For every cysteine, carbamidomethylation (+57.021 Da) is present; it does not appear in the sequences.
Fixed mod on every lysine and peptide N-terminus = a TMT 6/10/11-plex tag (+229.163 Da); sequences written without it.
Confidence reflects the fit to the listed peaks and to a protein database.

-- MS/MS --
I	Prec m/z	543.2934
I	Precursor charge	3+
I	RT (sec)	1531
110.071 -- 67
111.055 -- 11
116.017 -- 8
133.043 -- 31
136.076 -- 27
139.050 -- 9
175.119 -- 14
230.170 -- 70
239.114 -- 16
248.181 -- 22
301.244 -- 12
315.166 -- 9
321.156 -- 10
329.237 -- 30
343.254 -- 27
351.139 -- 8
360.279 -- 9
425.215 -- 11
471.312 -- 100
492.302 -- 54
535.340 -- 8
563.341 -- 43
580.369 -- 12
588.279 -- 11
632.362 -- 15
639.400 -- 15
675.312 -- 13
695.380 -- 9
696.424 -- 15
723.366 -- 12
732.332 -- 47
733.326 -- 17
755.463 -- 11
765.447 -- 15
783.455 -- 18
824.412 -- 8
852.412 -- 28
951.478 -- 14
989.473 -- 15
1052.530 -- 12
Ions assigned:
mz,ion
175.119,y1 +R
425.215,y3 +SY
588.279,y4 +Y
675.312,y5 +S
732.332,y6 +G
989.473,y9 +GSL
343.254,b1 +L
471.312,b2 +Q
639.400,b4 +PA
696.424,b5 +G
783.455,b6 +S
321.156,y2-NH3
765.447,b6-H2O
755.463,a6
315.166,internal GSLG
136.076,immonium Y
230.170,tag ion
Leading candidate: LQPAGSLGSYSYR (99%)
Formula: C70[13C]4H115N18[15N]O22
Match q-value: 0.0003
Protein match: Prostaglandin-H2 D-isomerase (PTGDS, P41222)
Protein positions: 96-108
Species: Homo sapiens
Neutral mass: 1626.858 Da
Order not fixed by the main ion series: P3-A4, S11-Y12

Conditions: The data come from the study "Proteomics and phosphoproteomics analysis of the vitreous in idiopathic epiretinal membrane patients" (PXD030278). The sample derives from Homo sapiens. The sample: material: vitreous humor. Proteins were digested with trypsin. Instrument = Orbitrap Exploris 480; fragmentation = HCD.